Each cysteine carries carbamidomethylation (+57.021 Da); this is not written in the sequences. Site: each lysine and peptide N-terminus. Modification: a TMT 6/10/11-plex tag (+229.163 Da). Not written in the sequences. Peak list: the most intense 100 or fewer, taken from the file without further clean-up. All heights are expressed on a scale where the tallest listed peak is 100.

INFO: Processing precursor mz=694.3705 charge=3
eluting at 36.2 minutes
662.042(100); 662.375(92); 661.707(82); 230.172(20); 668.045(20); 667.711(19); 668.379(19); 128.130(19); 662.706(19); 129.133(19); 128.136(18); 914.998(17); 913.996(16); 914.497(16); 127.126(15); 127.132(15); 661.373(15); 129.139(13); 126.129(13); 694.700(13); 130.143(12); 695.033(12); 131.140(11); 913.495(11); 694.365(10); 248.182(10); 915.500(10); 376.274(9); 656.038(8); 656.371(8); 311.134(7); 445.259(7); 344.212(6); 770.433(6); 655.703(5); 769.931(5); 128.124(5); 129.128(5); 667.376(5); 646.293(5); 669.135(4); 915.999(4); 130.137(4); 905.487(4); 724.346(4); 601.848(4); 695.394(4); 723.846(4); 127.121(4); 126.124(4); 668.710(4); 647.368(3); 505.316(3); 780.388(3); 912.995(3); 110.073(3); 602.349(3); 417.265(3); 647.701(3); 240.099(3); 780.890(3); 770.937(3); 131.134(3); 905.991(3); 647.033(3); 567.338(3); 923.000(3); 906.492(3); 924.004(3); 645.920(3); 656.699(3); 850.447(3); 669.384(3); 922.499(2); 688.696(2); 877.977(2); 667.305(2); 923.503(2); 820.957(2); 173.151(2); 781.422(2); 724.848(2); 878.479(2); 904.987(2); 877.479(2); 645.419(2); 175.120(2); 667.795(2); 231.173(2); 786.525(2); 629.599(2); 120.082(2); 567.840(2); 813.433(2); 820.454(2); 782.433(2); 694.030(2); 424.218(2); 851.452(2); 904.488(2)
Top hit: NTPSFKS[Phospho]FEEK
Posterior probability: 99%
PTMs: phosphorylation on S7; Molecular formula: C83[13C]12H149N17[15N]3O29P; Matched intensity: 66%; Taxon: Danio rerio; Neutral mass: 2080.090 Da; Order not shown by the fragments: P3-K6, F8-E9
Fragment annotation: 376.274: y1 | 505.316: y2 | 781.422: y4 | 344.212: b1 | 445.259: b2 | 567.338: b6 2+ | 850.447: y5-H3PO4 | 769.931: y9-H3PO4 2+ | 820.454: y10-H3PO4 2+ | 601.848: b7-H3PO4 2+ | 417.265: a2 | 661.707: p-H3PO4 3+ | 688.696: p-NH3 3+ | 694.365: p 3+ | 120.082: imm(F) | 230.172: whole tag | 126.124: reporter ion | 126.129: reporter ion | 127.121: reporter ion | 127.126: reporter ion | 127.132: reporter ion | 128.124: reporter ion | 128.130: reporter ion | 128.136: reporter ion | 129.128: reporter ion | 129.133: reporter ion | 129.139: reporter ion | 130.137: reporter ion | 130.143: reporter ion | 131.134: reporter ion | 131.140: reporter ion | 231.173: whole tag isotope | 567.840: b6 2+ isotope | 602.349: b7-H3PO4 2+ isotope | 662.042: p-H3PO4 3+ isotope | 662.375: p-H3PO4 3+ 2nd isotope | 662.706: p-H3PO4 3+ 3rd isotope | 694.700: p 3+ isotope | 695.033: p 3+ 2nd isotope | 770.433: y9-H3PO4 2+ isotope | 770.937: y9-H3PO4 2+ 2nd isotope | 782.433: y4 isotope | 820.957: y10-H3PO4 2+ isotope | 851.452: y5-H3PO4 isotope

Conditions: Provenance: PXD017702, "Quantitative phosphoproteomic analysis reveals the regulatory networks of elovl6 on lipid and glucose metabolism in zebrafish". The specimen is from Danio rerio. The study asks how loss of the fatty acid elongase elovl6 rewires lipid and glucose metabolism in zebrafish liver. Livers of wild-type and elovl6 knockout fish (three fish pooled per sample, three samples per genotype) were analysed by transcriptomics, TMT proteomics and TMT phosphoproteomics. These runs are high-pH fractions of one TMT-labelled, phosphopeptide-enriched pool holding both genotypes. Recorded for this sample: material: liver; extract: IMAC phosphopeptide enrichment; tmt mix: wild type and elovl6 knockout livers. The proteins were cleaved with trypsin. Spectra from Q Exactive Plus, fragmentation method HCD.